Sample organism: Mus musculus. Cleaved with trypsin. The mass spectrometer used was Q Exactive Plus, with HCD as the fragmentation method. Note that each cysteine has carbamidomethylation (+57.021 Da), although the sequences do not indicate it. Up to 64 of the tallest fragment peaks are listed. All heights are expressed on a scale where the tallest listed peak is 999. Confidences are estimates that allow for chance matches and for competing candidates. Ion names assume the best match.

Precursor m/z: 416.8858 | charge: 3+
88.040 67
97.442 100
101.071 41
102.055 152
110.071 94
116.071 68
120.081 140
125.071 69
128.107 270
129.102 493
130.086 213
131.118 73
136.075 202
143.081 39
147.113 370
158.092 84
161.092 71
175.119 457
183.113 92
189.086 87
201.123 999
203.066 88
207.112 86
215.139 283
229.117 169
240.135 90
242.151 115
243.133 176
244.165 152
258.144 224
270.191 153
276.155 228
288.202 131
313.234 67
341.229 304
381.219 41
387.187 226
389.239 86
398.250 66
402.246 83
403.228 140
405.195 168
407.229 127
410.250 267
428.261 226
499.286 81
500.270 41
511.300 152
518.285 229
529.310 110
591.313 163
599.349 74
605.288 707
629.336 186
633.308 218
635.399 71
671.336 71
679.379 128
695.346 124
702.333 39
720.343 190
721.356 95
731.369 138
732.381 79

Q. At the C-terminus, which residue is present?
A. Lysine, written K.

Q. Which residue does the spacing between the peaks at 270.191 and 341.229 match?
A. The gap is 71.038, which matches alanine (A), residue mass 71.037.

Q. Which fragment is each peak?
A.
m/z 147.113: y1
m/z 276.155: y2
m/z 405.195: y3
m/z 518.285: y4
m/z 633.308: y5
m/z 720.343: y6
m/z 270.191: b2
m/z 341.229: b3
m/z 428.261: b4
m/z 529.310: b5
m/z 731.369: b7
m/z 129.102: y1-H2O
m/z 130.086: y1-NH3
m/z 258.144: y2-H2O
m/z 387.187: y3-H2O
m/z 500.270: y4-H2O
m/z 702.333: y6-H2O
m/z 410.250: b4-H2O
m/z 511.300: b5-H2O
m/z 313.234: a3
m/z 88.040: Imm-D
m/z 102.055: Imm-E

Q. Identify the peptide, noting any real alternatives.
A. RLASTSDIEEK (very strong)

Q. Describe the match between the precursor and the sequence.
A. Referenced to the computed m/z of 416.8859, the error is -0.1 ppm.

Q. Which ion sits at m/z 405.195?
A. m/z 405.195 is identified as y3, representing the last 3 residues (EEK), charge 1+.

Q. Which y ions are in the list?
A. y1, y2, y3, y4, y5 and y6.

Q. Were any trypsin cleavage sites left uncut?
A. n = 1; after R1.